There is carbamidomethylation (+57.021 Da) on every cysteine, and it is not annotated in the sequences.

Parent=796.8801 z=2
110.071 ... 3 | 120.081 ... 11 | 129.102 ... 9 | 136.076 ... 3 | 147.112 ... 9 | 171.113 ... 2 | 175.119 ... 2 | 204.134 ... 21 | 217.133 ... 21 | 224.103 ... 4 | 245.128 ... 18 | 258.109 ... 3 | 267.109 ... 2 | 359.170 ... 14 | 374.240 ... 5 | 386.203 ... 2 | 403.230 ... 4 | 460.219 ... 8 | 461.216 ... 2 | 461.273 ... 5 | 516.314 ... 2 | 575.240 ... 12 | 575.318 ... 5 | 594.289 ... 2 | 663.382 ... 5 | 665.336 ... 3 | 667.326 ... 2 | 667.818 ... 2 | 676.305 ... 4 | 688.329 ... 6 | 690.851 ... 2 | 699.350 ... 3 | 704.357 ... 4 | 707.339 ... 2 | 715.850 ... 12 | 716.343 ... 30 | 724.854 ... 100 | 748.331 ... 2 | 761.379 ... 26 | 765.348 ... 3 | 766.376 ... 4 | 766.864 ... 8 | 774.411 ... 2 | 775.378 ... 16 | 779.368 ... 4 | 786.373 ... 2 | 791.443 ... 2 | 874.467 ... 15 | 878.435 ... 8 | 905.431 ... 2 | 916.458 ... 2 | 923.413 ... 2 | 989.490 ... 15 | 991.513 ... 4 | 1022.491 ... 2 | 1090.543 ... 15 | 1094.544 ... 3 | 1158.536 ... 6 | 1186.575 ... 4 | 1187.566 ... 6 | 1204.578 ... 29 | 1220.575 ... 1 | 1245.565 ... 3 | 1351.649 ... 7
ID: [Carbamyl]-TPFNTDLGENSGIGK (confidence 99%)
Mods: carbamylation on the N-terminus
Calculated mass: 1591.7478 Da
Error: -1.4 ppm
Protein match: Mis18-binding protein 1 (MIS18BP1, Q6P0N0)
Protein's organism: Homo sapiens
Order not shown by the fragments: G12-I13
Peak annotations: {"imm. F": 120.081, "y1-H2O": 129.102, "y1": 147.112, "int. LG": 171.113, "y2": 204.134, "int. PF-CO": 217.133, "b2-H2O": 224.103, "int. PF": 245.128, "int. PFN": 359.170, "y4": 374.240, "int. PFNT": 460.219, "y5": 461.273, "y6": 575.318, "y13-H2O++": 667.326, "y13-NH3++": 667.818, "int. PFNTDL": 688.329, "y7": 704.357, "y14-H2O++": 715.850, "y14-NH3++": 716.343, "y14++": 724.854, "y8": 761.379, "y9": 874.467, "y10": 989.490, "y11": 1090.543, "y12-H2O": 1186.575, "y12": 1204.578, "y13": 1351.649}

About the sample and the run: The sample material stems from Homo sapiens. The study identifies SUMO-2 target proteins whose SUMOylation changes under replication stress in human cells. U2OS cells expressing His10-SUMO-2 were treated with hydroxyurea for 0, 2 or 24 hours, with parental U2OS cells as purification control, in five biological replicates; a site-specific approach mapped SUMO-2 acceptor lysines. Digestion: trypsin. How were the ions fragmented? By HCD.